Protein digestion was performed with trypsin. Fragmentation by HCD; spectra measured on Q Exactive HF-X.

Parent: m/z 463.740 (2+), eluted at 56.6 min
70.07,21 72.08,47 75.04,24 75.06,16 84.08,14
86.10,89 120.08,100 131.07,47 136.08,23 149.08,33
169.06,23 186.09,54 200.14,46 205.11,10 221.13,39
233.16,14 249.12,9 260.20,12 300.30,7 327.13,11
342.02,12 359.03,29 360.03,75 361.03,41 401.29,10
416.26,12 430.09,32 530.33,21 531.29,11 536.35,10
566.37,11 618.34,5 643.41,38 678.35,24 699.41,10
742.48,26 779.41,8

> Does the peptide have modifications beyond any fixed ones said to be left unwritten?
None to report.

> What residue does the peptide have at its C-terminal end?
Arginine (R)

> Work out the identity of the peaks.
  416.26 y3
  531.29 y4
  678.35 y5
  779.41 y6
  249.12 b2
  221.13 a2
  86.10 imm. L/I
  120.08 imm. F

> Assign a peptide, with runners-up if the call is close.
FTFDLQR (prob. 98%)

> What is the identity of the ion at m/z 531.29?
mz=531.29; ion=y4; description=the last 4 residues (DLQR), charge 1+